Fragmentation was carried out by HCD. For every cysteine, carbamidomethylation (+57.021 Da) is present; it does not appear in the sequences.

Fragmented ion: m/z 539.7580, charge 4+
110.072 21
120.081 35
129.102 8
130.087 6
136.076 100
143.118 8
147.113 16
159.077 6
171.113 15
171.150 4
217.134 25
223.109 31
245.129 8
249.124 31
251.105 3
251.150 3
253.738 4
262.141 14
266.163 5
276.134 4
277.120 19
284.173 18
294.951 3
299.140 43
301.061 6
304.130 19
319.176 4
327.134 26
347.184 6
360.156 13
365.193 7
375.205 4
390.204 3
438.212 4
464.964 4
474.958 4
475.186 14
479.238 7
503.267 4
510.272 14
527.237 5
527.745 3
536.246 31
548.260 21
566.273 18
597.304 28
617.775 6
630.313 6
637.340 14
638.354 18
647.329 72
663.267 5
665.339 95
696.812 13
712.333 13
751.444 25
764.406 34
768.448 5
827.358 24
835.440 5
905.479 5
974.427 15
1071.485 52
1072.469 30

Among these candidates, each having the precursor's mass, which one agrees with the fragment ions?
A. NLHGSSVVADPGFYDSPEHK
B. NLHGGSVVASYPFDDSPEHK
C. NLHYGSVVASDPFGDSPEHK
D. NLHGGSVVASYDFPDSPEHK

Answer: B
The b and y ions that match come to 6 for A, 17 for B, 6 for C and 15 for D.

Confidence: 99%
Marked peaks:
ion	m/z
y1	147.113
y2	284.173
y4	510.272
y5	597.304
y6	712.333
y7	827.358
y8	974.427
y9	1071.485
y9^2+	536.246
y10^2+	617.775
y12^2+	696.812
b3	365.193
b5	479.238
b6	566.273
b7	665.339
b8	764.406
b9	835.440
y1-H2O	129.102
y1-NH3	130.087
y2-H2O	266.163
y9-H2O^2+	527.237
b3-H2O	347.184
b6-H2O	548.260
b7-H2O	647.329
int VA-CO	143.118
int AS	159.077
int VA	171.113
int PF-CO	217.134
int SY-CO	223.109
int PF	245.129
int SY	251.105
int LH	251.150
int PFD	360.156
int PFDD	475.186
immonium H	110.072
immonium F	120.081
immonium Y	136.076